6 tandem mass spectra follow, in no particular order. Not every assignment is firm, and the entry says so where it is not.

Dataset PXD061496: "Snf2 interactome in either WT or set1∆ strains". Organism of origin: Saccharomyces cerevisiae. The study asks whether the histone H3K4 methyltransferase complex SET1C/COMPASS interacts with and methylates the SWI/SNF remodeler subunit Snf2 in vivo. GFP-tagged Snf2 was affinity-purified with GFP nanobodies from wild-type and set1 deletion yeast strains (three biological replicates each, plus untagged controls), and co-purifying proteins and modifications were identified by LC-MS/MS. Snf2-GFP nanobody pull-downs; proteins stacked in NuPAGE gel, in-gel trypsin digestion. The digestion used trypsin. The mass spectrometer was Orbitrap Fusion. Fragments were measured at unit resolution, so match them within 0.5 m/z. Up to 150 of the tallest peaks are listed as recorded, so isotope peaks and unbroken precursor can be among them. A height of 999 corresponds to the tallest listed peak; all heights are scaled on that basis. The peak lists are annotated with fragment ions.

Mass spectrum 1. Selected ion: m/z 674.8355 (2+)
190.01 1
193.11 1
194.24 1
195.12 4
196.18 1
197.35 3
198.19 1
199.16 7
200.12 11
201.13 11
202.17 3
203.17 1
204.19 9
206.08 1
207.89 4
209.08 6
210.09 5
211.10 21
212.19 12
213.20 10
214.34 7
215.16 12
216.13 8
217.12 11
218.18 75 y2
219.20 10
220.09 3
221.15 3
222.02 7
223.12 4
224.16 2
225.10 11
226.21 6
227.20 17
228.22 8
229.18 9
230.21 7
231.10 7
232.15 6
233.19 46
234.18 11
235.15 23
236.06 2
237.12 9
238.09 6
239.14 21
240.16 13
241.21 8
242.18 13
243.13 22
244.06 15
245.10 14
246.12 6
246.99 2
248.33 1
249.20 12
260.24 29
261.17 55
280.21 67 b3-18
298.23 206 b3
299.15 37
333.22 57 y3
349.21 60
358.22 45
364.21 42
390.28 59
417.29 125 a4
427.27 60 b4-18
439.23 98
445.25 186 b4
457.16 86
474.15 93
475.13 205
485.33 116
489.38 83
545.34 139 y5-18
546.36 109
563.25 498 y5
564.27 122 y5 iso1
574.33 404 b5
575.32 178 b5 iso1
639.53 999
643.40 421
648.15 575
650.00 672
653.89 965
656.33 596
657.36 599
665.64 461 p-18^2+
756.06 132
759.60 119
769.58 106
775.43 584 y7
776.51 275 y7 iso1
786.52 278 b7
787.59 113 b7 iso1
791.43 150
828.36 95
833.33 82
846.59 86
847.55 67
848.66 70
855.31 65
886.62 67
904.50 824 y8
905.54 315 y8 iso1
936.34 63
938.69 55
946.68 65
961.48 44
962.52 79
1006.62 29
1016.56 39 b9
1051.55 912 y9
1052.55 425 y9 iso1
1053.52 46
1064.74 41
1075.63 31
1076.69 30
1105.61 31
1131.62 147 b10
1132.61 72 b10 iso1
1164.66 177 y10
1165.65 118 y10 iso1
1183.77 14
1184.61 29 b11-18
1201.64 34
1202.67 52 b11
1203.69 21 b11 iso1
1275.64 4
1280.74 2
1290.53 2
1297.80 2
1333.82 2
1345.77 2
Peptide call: SPIFEVLS[Formyl]DDAK, fairly high, 85%

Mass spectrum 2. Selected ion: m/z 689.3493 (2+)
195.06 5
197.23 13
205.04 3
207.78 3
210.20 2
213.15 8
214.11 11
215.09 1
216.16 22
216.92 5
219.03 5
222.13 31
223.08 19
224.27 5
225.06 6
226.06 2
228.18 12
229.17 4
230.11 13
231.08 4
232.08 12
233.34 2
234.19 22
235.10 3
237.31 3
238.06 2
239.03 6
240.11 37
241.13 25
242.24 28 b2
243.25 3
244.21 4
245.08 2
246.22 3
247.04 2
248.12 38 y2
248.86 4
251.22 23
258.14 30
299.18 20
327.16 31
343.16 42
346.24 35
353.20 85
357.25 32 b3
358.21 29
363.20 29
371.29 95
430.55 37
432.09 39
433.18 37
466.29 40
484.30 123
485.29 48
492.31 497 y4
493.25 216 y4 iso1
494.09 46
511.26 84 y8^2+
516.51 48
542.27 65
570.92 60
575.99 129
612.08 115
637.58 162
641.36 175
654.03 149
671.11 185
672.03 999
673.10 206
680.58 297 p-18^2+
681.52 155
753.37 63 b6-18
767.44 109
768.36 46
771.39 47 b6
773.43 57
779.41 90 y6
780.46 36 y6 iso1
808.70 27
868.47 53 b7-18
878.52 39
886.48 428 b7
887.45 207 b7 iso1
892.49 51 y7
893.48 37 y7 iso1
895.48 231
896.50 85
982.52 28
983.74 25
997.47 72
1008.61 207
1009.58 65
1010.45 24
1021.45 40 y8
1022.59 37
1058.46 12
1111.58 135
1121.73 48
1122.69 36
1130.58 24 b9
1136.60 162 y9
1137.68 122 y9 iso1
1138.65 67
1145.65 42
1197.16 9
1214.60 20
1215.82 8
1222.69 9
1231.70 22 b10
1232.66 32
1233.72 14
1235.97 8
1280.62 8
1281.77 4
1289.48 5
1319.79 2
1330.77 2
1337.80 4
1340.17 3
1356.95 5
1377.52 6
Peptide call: IKDEID[Carbamidomethyl]DPFTK, medium, 75%

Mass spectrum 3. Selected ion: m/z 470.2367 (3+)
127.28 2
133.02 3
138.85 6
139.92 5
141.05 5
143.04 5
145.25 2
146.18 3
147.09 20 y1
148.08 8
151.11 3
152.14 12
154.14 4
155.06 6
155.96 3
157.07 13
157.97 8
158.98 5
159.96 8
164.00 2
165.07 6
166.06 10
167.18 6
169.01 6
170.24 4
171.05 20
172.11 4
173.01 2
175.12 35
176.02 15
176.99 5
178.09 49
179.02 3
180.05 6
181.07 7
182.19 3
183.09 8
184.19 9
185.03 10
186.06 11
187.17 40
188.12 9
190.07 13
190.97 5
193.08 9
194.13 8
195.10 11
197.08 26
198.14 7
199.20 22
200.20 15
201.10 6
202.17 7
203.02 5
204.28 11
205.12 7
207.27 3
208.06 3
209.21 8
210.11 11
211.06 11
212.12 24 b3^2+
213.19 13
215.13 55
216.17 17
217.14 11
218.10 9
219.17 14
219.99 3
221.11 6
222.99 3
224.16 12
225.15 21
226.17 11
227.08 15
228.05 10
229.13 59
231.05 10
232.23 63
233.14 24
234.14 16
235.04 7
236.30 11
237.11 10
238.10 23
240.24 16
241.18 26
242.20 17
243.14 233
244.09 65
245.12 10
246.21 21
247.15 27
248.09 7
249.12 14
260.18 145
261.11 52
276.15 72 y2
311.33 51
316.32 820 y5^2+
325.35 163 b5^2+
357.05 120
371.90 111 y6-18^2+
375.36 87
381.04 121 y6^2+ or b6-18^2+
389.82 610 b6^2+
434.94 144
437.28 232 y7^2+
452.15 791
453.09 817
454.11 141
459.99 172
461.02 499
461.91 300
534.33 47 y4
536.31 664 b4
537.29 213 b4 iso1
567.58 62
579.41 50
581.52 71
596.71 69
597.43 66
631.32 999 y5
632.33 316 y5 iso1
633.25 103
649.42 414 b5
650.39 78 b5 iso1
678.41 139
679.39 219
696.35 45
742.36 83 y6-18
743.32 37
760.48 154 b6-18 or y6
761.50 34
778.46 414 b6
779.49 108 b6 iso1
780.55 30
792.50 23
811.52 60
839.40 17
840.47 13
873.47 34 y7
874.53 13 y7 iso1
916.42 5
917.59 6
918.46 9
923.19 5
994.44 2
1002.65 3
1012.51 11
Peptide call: D[Carbamidomethyl]HLIIEPEEEK, very low, 25%; [Carbamidomethyl]-DHLIIEPEEEK, very low, 25%; DH[Carbamidomethyl]LIIEPEEEK, very low, 20%
Same sequence; the site is what is uncertain.

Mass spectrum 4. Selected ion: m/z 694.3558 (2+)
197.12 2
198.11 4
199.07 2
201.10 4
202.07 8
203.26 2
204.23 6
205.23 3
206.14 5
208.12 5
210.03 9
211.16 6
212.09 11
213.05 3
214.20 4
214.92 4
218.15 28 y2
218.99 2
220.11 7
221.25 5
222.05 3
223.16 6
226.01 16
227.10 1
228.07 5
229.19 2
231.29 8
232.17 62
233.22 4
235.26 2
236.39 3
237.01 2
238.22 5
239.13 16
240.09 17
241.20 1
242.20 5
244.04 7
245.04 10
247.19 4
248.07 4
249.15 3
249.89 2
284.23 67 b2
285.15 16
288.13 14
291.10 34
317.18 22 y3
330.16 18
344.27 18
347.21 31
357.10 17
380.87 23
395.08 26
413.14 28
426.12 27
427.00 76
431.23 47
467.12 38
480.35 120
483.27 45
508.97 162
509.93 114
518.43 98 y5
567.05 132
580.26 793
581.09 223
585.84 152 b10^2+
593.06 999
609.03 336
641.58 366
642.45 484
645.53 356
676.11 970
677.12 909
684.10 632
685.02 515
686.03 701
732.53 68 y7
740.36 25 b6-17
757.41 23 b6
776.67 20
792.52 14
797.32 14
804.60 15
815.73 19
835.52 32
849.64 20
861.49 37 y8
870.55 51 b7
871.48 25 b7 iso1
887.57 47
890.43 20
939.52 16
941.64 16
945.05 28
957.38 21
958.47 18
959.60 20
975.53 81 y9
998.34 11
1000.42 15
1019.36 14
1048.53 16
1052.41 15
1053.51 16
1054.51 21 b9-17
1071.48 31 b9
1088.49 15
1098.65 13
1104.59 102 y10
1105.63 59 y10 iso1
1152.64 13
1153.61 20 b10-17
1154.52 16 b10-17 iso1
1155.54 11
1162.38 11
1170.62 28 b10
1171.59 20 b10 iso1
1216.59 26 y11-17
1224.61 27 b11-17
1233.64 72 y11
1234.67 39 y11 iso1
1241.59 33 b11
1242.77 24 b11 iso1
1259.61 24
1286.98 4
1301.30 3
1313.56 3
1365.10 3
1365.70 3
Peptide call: [Delta:H(2)C(2)]-KEENETISNVAK, fairly high, 85%

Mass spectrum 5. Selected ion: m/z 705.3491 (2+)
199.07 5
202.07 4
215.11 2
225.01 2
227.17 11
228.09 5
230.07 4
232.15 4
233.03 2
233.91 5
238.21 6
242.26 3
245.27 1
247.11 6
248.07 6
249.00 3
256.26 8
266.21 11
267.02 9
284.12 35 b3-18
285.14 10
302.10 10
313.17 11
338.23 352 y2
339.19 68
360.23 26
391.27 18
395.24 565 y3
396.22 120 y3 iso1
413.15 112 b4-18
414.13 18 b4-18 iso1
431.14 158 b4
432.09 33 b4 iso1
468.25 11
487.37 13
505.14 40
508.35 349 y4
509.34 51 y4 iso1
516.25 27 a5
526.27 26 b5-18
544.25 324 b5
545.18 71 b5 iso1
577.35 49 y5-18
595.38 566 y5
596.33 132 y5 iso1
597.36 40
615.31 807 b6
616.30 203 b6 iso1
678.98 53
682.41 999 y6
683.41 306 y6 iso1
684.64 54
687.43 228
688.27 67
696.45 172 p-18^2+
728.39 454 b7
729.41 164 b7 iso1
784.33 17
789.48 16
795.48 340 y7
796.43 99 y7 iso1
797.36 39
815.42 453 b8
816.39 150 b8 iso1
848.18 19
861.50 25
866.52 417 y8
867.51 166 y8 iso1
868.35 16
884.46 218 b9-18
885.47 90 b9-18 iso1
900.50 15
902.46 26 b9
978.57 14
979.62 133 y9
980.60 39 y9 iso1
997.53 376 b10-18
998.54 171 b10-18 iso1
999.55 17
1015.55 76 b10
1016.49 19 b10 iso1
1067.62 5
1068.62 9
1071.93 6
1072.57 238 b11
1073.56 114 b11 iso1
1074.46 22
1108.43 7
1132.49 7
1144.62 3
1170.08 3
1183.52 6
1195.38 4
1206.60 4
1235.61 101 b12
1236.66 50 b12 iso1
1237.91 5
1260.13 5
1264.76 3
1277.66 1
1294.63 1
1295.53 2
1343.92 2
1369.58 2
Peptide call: [Formyl]-EGSEIAISSLGYR, fairly high, 85%

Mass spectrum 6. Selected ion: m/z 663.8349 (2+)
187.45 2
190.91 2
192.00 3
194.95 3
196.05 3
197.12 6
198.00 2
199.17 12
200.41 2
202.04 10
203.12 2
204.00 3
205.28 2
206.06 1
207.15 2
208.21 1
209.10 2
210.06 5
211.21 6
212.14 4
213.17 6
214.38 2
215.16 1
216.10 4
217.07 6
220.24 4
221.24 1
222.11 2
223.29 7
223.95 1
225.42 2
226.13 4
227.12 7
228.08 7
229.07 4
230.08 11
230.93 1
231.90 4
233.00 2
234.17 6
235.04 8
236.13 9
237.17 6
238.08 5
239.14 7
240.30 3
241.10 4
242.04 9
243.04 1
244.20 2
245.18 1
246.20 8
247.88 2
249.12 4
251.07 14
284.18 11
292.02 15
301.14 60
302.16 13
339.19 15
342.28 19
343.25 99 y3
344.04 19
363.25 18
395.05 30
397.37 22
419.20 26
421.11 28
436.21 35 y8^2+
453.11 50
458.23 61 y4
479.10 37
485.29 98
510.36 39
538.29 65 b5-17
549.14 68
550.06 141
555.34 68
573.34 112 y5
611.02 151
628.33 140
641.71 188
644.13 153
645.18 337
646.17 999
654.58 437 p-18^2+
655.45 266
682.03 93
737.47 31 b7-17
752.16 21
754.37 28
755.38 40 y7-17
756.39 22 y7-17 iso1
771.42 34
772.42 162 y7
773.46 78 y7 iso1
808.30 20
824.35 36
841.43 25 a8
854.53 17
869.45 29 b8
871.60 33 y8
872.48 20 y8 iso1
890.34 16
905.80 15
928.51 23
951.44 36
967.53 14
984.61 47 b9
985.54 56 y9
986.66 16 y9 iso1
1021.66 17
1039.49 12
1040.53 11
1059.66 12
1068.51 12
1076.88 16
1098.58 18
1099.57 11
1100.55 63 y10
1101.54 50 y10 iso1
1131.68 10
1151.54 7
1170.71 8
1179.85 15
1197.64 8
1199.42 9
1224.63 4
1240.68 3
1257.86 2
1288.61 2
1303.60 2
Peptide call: LLDNVQAN[Deamidated]DPAR, high, 99%